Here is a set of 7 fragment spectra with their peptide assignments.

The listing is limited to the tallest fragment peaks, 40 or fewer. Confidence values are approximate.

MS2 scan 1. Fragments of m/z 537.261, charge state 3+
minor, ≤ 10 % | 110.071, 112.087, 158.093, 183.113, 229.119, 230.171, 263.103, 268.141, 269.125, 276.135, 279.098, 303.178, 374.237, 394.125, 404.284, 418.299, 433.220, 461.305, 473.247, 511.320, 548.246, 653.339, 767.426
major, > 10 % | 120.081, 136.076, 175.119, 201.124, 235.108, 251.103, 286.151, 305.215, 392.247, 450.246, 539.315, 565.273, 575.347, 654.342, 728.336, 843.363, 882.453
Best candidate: (tmtpro)-SFDLDYDFQR
Assignment confidence: high
Modifications: a TMTpro tag on the N-terminus
Chemical formula: C67[13C]7H105N15[15N]2O23
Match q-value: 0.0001
Protein's organism: Homo sapiens
Observed mass: 1608.761 Da
Cleavage: one end was not made by the enzyme
Fragment ions:
112.087 → Imm-R-NH3
120.081 → Imm-F
136.076 → Imm-Y
158.093 → y1-NH3
175.119 → y1
201.124 → internal DL-CO
229.119 → internal DL
235.108 → internal FD-CO
251.103 → internal DY-CO
263.103 → internal FD
276.135 → internal FQ
279.098 → internal DY
286.151 → y2-NH3
303.178 → y2
305.215 → whole tag
392.247 → b1
394.125 → internal DYD
433.220 → y3-NH3
450.246 → y3
511.320 → a2
539.315 → b2
548.246 → y4-NH3
565.273 → y4
654.342 → b3
728.336 → y5
767.426 → b4
843.363 → y6
882.453 → b5

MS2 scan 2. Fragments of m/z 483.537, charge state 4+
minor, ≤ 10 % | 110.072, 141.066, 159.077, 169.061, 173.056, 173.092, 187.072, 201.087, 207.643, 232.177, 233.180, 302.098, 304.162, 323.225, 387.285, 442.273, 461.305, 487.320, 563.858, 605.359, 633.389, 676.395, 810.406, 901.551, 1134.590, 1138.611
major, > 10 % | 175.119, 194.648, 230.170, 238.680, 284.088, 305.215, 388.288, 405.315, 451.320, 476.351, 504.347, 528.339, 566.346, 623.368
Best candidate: K(tmtpro)AEGDAK(tmtpro)GDK(tmtpro)
Assignment confidence: fairly high
Competing matches: (tmtpro)-KAEGDAK(tmtpro)GDK(tmtpro) (very low)
The peaks do not settle the modification site.
Modifications: a TMTpro tag on K1, a TMTpro tag on K7 and a TMTpro tag on K10
Chemical formula: C65[13C]21H146N16[15N]6O26
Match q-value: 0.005
Protein's organism: Homo sapiens
Observed mass: 1930.119 Da
Fragment ions (best match):
284.088 → internal EGD-H2O
302.098 → internal EGD
305.215 → whole tag
405.315 → a1
451.320 → y1
476.351 → a2
487.320 → b2-NH3
504.347 → b2
528.339 → y4²⁺
563.858 → y5²⁺
566.346 → y2
605.359 → y3-H2O
623.368 → y3
633.389 → b3
676.395 → internal GDAK(tmtpro)

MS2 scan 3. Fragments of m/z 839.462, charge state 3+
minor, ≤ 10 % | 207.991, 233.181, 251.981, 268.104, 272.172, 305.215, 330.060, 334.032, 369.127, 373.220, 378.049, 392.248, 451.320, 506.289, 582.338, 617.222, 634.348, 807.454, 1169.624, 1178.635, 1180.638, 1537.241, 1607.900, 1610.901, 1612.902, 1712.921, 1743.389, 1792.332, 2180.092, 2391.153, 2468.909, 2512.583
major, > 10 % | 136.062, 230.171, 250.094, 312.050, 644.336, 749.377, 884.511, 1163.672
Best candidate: (tmtpro)-SNQN(deam)GK(tmtpro)DSK(tmtpro)PSSTPR
Assignment confidence: fairly high
Modifications: a TMTpro tag on the N-terminus, deamidation on N4, a TMTpro tag on K6 and a TMTpro tag on K9
Chemical formula: C87[13C]21H181N25[15N]6O36
Protein's organism: Homo sapiens
Observed mass: 2515.364 Da
Fragment ions:
272.172 → y2
305.215 → whole tag
373.220 → y3
392.248 → b1
506.289 → b2
582.338 → y8²⁺
634.348 → b3
644.336 → y6
749.377 → b4
884.511 → y11²⁺
1163.672 → y8

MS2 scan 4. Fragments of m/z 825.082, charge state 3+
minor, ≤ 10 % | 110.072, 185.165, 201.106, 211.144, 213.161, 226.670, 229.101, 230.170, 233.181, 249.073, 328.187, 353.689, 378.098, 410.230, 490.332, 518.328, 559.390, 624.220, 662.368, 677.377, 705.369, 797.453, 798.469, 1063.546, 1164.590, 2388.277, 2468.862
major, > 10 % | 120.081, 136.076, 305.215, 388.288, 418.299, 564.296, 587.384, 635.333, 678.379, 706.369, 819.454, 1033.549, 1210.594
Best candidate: (tmtpro)-SGDAAIVDMVPGK(tmtpro)PMC(mmts)VE
Assignment confidence: fairly high
Modifications: a TMTpro tag on the N-terminus, a TMTpro tag on K13 and methylthio (MMTS) blocking on C16
Chemical formula: C93[13C]14H179N21[15N]4O32S4
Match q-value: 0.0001
Observed mass: 2472.224 Da
Cleavage: one end was not made by the enzyme
Fragment ions:
185.165 → internal IV-CO
201.106 → internal PM-CO
213.161 → internal IV
229.101 → internal PM
249.073 → internal C(mmts)V
305.215 → whole tag
328.187 → internal IVD
378.098 → internal PMC(mmts)
490.332 → internal GK(tmtpro)
564.296 → b3
587.384 → internal PGK(tmtpro)
624.220 → y5
635.333 → b4
678.379 → a5
706.369 → b5
819.454 → b6
1033.549 → b8
1164.590 → b9
1210.594 → y8

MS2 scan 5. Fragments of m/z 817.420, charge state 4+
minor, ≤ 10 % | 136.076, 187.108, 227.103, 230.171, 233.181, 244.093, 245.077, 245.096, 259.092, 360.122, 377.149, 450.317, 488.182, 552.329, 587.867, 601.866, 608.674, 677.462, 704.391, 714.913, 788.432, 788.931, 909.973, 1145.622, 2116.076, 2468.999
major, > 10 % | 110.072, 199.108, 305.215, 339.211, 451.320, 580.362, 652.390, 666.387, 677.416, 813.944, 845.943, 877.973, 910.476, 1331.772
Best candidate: (tmtpro)-TFPRPVTVEPM(ox)DQLDDEEGLPEK(tmtpro)
Assignment confidence: fairly high
Modifications: a TMTpro tag on the N-terminus, oxidation on M11 and a TMTpro tag on K23
Chemical formula: C131[13C]14H230N30[15N]4O48S
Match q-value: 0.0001
Protein's organism: Homo sapiens
Observed mass: 3265.651 Da
Cleavage: one end was not made by the enzyme
Fragment ions:
199.108 → internal EP-CO
227.103 → internal EP
244.093 → internal DQ
245.077 → internal DE
245.096 → internal PM(ox)
259.092 → internal EE
305.215 → whole tag
339.211 → y3²⁺
360.122 → internal PM(ox)D
451.320 → y1
488.182 → internal PM(ox)DQ
552.329 → b7²⁺
580.362 → y2
601.866 → b8²⁺
666.387 → b9²⁺
677.416 → y3
714.913 → b10²⁺
788.432 → b11²⁺
788.931 → b11²⁺ iso1
845.943 → b12²⁺
909.973 → b13²⁺
1331.772 → b9

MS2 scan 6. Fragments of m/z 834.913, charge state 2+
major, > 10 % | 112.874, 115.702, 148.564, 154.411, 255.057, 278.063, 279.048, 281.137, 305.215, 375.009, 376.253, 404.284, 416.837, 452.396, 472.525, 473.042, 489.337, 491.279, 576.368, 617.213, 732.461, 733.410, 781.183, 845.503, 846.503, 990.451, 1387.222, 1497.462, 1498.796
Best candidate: (tmtpro)-ALSVGNIDDALQC(mmts)
Assignment confidence: fairly high
Modifications: a TMTpro tag on the N-terminus and methylthio (MMTS) blocking on C13
Chemical formula: C63[13C]7H118N16[15N]2O24S2
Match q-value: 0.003
Protein's organism: Homo sapiens
Observed mass: 1667.811 Da
Cleavage: one end was not made by the enzyme
Fragment ions:
278.063 → y2-H2O
279.048 → y2-NH3
305.215 → whole tag
376.253 → b1
489.337 → b2
576.368 → b3
732.461 → b5
846.503 → b6

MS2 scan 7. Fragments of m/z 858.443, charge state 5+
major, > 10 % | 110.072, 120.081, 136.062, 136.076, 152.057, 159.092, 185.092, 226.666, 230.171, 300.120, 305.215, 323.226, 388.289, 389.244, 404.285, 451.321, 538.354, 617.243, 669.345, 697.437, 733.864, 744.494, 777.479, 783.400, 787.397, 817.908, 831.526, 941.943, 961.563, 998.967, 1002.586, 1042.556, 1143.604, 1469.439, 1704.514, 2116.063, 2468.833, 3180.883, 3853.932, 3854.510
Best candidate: (tmtpro)-AFQYVETHGEVC(mmts)PANWTPDSPTIK(tmtpro)PSPAASK(tmtpro) as its M+1 isotope
Assignment confidence: fairly high
Modifications: a TMTpro tag on the N-terminus, methylthio (MMTS) blocking on C12, a TMTpro tag on K24 and a TMTpro tag on K31
Chemical formula: C174[13C]21H299N41[15N]6O56S2
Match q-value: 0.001
Protein's organism: Homo sapiens
Observed mass: 4287.179 Da (M+1 peak)
Fragment ions:
110.072 → Imm-H
120.081 → Imm-F
136.076 → Imm-Y
159.092 → Imm-W
185.092 → internal SP
300.120 → internal PDS
305.215 → whole tag
389.244 → y5²⁺
451.321 → y1
538.354 → y2
669.345 → b9²⁺
697.437 → y8²⁺
733.864 → b10²⁺
744.494 → internal PTIK(tmtpro)
777.479 → y5
783.400 → b11²⁺
941.943 → b14²⁺
961.563 → y7
998.967 → b15²⁺
1002.586 → y14²⁺
1042.556 → b6
1143.604 → b7

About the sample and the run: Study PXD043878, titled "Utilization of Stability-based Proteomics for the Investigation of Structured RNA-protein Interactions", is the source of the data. The sample was sourced from Homo sapiens. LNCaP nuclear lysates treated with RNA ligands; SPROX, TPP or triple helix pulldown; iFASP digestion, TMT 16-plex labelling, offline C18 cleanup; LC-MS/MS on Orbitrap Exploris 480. Experimental condition: strain: LNCaP; material: nuclear lysate. The sample was digested using trypsin. Acquisition: HCD on Orbitrap Exploris 480.